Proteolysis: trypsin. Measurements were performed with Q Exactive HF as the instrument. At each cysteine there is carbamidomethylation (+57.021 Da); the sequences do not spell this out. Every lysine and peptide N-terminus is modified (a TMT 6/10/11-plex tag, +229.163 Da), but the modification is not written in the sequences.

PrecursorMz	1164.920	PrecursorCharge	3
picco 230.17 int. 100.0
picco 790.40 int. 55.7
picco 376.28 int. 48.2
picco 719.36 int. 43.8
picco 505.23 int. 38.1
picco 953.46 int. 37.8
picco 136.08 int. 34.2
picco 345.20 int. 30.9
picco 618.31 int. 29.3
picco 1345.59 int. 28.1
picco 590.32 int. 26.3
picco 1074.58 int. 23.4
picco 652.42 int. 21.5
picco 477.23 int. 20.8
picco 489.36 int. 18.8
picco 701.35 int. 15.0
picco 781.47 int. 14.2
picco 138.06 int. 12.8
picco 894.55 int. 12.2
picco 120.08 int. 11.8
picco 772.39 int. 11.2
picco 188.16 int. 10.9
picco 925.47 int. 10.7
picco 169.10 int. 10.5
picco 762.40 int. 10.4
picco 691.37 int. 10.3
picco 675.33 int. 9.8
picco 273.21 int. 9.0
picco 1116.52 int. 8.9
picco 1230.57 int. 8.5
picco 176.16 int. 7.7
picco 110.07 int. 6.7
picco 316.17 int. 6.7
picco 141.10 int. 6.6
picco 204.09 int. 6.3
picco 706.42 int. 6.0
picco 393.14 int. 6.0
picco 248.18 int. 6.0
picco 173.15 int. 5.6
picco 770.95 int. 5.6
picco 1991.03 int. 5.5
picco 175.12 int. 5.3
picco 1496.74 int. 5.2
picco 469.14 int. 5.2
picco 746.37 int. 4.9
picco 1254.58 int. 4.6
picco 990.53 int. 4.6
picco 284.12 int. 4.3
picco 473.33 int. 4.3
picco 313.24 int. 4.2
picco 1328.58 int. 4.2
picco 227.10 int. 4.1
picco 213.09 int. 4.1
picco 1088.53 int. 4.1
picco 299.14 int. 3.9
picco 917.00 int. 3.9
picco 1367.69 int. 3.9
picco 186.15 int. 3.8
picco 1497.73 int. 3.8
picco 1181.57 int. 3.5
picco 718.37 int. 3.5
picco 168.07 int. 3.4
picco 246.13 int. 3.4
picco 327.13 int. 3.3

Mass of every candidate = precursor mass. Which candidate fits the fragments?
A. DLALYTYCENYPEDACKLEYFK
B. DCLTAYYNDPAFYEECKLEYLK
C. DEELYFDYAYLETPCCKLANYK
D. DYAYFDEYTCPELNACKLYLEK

Choice B, DCLTAYYNDPAFYEECKLEYLK. b and y ions matched to peaks: 2 for A, 19 for B, 2 for C and 5 for D.

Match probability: 99%
Annotated peaks: 120.08: F immonium; 136.08: Y immonium; 141.10: internal-PA-CO; 169.10: internal-PA; 213.09: internal-DP; 230.17: intact tag; 284.12: internal-DPA; 299.14: internal-YY-CO; 316.17: internal-PAF; 327.13: internal-YY; 345.20: b1; 376.28: y1; 393.14: internal-YND; 477.23: a2; 489.36: y2; 505.23: b2; 590.32: a3; 618.31: b3; 652.42: y3; 691.37: a4; 701.35: b4-H2O; 706.42: y7²⁺; 719.36: b4; 762.40: a5; 770.95: y8²⁺; 772.39: b5-H2O; 781.47: y4; 790.40: b5; 894.55: y5; 917.00: y10²⁺; 925.47: a6; 953.46: b6; 990.53: y11²⁺; 1074.58: y13²⁺; 1088.53: a7; 1116.52: b7; 1230.57: b8; 1328.58: b9-NH3; 1345.59: b9